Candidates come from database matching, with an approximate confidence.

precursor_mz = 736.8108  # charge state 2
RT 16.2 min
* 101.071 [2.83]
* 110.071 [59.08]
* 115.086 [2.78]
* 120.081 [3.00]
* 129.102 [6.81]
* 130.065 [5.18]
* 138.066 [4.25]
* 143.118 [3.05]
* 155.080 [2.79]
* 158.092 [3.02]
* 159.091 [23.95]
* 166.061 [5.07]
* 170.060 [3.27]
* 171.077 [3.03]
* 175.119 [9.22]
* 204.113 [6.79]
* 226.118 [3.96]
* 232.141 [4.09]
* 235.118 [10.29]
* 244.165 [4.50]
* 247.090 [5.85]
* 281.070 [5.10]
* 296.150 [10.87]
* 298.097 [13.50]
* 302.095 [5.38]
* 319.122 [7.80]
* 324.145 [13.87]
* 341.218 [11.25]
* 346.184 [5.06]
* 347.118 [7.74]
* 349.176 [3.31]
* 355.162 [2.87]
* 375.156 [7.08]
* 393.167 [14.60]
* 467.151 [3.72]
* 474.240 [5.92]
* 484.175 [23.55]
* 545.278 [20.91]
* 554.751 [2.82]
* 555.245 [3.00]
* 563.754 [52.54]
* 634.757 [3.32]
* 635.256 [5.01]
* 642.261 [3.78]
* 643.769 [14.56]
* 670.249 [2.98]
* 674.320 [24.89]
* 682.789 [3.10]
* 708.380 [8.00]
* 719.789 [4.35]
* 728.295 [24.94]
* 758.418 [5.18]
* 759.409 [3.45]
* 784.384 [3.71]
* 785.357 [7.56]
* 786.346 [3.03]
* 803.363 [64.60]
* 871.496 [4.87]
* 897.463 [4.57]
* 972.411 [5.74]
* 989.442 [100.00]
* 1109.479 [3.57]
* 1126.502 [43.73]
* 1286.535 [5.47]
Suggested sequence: WC(cam)HWEEAQNGR (99%)
Mods: carbamidomethylation on C2 | Formula: C63H85N21O19S | Theoretical neutral mass: 1471.6051 Da | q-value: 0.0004 | Stretches of unproven order: none
Peak assignments:
* 101.071 [2.83] "immonium Q"
* 110.071 [59.08] "immonium H"
* 115.086 [2.78] "unknown"
* 120.081 [3.00] "unknown"
* 129.102 [6.81] "unknown"
* 130.065 [5.18] "unknown"
* 138.066 [4.25] "unknown"
* 143.118 [3.05] "unknown"
* 155.080 [2.79] "unknown"
* 158.092 [3.02] "y1-NH3"
* 159.091 [23.95] "immonium W"
* 166.061 [5.07] "unknown"
* 170.060 [3.27] "unknown"
* 171.077 [3.03] "unknown"
* 175.119 [9.22] "y1"
* 204.113 [6.79] "unknown"
* 226.118 [3.96] "unknown"
* 232.141 [4.09] "y2"
* 235.118 [10.29] "unknown"
* 244.165 [4.50] "unknown"
* 247.090 [5.85] "unknown"
* 281.070 [5.10] "unknown"
* 296.150 [10.87] "int. HW-CO"
* 298.097 [13.50] "int. C(cam)H"
* 302.095 [5.38] "unknown"
* 319.122 [7.80] "a2"
* 324.145 [13.87] "int. HW"
* 341.218 [11.25] "unknown"
* 346.184 [5.06] "y3"
* 347.118 [7.74] "b2"
* 349.176 [3.31] "unknown"
* 355.162 [2.87] "unknown"
* 375.156 [7.08] "unknown"
* 393.167 [14.60] "unknown"
* 467.151 [3.72] "unknown"
* 474.240 [5.92] "y4"
* 484.175 [23.55] "b3"
* 545.278 [20.91] "y5"
* 554.751 [2.82] "y9-H2O++"
* 555.245 [3.00] "y9-NH3++"
* 563.754 [52.54] "y9++"
* 634.757 [3.32] "unknown"
* 635.256 [5.01] "y10-NH3++"
* 642.261 [3.78] "a4"
* 643.769 [14.56] "y10++"
* 670.249 [2.98] "b4"
* 674.320 [24.89] "y6"
* 682.789 [3.10] "unknown"
* 708.380 [8.00] "unknown"
* 719.789 [4.35] "unknown"
* 728.295 [24.94] "precursor-NH3++"
* 758.418 [5.18] "unknown"
* 759.409 [3.45] "unknown"
* 784.384 [3.71] "unknown"
* 785.357 [7.56] "y7-H2O"
* 786.346 [3.03] "unknown"
* 803.363 [64.60] "y7"
* 871.496 [4.87] "unknown"
* 897.463 [4.57] "unknown"
* 972.411 [5.74] "y8-NH3"
* 989.442 [100.00] "y8"
* 1109.479 [3.57] "y9-NH3"
* 1126.502 [43.73] "y9"
* 1286.535 [5.47] "y10"

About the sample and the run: Digestion: trypsin. Recorded on Orbitrap Exploris 480.